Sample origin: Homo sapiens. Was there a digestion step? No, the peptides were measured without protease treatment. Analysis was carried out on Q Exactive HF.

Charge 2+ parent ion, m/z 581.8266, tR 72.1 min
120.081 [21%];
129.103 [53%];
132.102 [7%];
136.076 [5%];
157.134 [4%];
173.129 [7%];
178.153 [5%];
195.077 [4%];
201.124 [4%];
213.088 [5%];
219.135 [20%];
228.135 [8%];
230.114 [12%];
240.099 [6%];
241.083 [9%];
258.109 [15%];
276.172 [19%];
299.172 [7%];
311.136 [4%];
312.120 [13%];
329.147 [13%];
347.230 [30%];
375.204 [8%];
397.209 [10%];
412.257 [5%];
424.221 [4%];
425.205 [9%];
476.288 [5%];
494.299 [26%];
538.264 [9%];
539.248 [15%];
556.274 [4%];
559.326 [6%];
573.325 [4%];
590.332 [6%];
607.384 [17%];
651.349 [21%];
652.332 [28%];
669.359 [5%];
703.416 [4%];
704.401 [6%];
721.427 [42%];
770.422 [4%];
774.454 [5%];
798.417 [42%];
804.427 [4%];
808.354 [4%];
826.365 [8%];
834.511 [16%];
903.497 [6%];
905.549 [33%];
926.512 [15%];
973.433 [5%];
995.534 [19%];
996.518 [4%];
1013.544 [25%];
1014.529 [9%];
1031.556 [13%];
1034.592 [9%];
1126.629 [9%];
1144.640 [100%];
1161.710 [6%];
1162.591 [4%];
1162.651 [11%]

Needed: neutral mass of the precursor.
1161.639 Da, i.e. (m/z − 1.00728) × 2.

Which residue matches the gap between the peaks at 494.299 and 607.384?
The step is 113.085; leucine or isoleucine (L/I) has residue mass 113.084 and matches it.

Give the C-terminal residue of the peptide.
Leucine or isoleucine [L/I].

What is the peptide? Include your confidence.
QEALNLFKSI
Match confidence: almost certain

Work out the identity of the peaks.
120.081 = imm(F), 132.102 = y1, 201.124 = y2-H2O, 219.135 = y2, 228.135 = int. LN, 230.114 = a2, 240.099 = b2-H2O, 241.083 = b2-NH3, 258.109 = b2, 276.172 = int. FK, 299.172 = int. ALN, 311.136 = b3-H2O, 312.120 = b3-NH3, 329.147 = b3, 347.230 = y3, 375.204 = int. NLF, 412.257 = int. ALNL, 424.221 = b4-H2O, 425.205 = b4-NH3, 476.288 = y4-H2O, 494.299 = y4, 538.264 = b5-H2O, 539.248 = b5-NH3, 556.274 = b5, 607.384 = y5, 651.349 = b6-H2O, 652.332 = b6-NH3, 669.359 = b6, 703.416 = y6-H2O, 704.401 = y6-NH3, 721.427 = y6, 798.417 = b7-H2O, 834.511 = y7, 905.549 = y8, 926.512 = b8-H2O, 1013.544 = b9-H2O, 1014.529 = b9-NH3, 1031.556 = b9, 1034.592 = y9, 1162.651 = parent

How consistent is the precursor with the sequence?
Since the calculated m/z is 581.8270, the error works out to -0.6 ppm.

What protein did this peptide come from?
Guanine nucleotide-binding protein G(s) subunit alpha isoforms short (GNAS, P63092), residues 267 to 276.

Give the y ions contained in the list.
y1, y2, y3, y4, y5, y6, y7, y8 and y9.